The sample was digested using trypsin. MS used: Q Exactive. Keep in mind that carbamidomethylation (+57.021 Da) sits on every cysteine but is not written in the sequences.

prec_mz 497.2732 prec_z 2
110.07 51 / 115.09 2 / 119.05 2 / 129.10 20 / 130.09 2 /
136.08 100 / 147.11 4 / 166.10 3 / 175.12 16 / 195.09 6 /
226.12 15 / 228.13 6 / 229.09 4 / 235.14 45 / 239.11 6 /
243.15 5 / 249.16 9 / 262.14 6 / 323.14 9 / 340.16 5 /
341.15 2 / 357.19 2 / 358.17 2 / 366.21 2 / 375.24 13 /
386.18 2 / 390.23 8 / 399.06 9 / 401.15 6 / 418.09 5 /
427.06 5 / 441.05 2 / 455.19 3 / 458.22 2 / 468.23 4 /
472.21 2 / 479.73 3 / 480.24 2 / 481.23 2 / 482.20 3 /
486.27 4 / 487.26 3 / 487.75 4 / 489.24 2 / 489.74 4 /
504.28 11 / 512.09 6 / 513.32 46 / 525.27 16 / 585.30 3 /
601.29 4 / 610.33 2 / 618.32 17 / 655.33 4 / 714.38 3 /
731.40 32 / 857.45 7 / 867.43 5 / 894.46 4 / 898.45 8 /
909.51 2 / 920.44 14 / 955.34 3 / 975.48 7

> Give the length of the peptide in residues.
8 residues long.

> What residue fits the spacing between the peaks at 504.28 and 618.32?
It works out to 114.04, which fits asparagine (N) (residue mass 114.04).

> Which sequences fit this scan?
VYLNNKDK
Conf.: near certain

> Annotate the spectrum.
[(129.10, "y1-18"), (130.09, "y1-17"), (136.08, "imm Y"), (147.11, "y1"), (228.13, "int. LN"), (229.09, "int. NN"), (235.14, "a2"), (243.15, "int. NK"), (262.14, "y2"), (357.19, "int. NNK"), (358.17, "int. NKD"), (366.21, "y6(2+)"), (390.23, "y3"), (472.21, "int. NNKD"), (486.27, "y4-18"), (487.26, "y4-17"), (504.28, "y4"), (601.29, "y5-17"), (618.32, "y5"), (714.38, "y6-17"), (731.40, "y6"), (894.46, "y7")]